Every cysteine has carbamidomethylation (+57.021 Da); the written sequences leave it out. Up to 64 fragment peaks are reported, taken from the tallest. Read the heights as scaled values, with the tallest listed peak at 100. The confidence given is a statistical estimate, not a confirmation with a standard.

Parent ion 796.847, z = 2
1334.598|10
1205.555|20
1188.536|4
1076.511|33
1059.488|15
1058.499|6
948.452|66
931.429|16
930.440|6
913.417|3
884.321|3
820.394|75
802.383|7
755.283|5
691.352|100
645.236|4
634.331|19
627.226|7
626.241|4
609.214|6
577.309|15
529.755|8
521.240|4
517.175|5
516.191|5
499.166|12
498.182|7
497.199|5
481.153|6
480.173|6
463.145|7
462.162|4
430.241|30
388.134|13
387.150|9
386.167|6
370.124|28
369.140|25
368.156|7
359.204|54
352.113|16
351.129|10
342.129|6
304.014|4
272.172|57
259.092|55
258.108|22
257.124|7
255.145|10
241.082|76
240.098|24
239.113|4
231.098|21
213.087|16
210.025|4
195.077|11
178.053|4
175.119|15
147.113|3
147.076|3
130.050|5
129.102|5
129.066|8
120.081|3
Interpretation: EEEEQQEGGFASPR
Conf.: 99%
Modifications: none; Elemental formula: C65H97N19O28; Bonds covered: 12 of 13
Identified fragments: 120.08 -> immonium F; 175.12 -> y1+; 231.10 -> a2+; 240.10 -> internal-EQ-H2O; 241.08 -> b2-H2O+; 255.15 -> y2-NH3+; 257.12 -> internal-QQ; 258.11 -> internal-EQ; 259.09 -> b2+; 272.17 -> y2+; 359.20 -> y3+; 368.16 -> internal-EQQ-H2O; 369.14 -> internal-EEQ-H2O; 370.12 -> b3-H2O+; 386.17 -> internal-EQQ; 387.15 -> internal-EEQ; 388.13 -> b3+; 430.24 -> y4+; 499.17 -> b4-H2O+; 516.19 -> internal-EEEQ; 517.18 -> b4+; 529.76 -> y10-H2O++; 577.31 -> y5+; 627.23 -> b5-H2O+; 634.33 -> y6+; 645.24 -> b5+; 691.35 -> y7+; 755.28 -> b6-H2O+; 802.38 -> y8-H2O+; 820.39 -> y8+; 884.32 -> b7-H2O+; 930.44 -> y9-H2O+; 931.43 -> y9-NH3+; 948.45 -> y9+; 1058.50 -> y10-H2O+; 1059.49 -> y10-NH3+; 1076.51 -> y10+; 1188.54 -> y11-NH3+; 1205.56 -> y11+; 1334.60 -> y12+

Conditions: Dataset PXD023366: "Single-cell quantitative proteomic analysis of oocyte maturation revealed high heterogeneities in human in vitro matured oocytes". The sample derives from Homo sapiens. Enzyme: trypsin. Note that the data were acquired on Q Exactive HF with HCD fragmentation.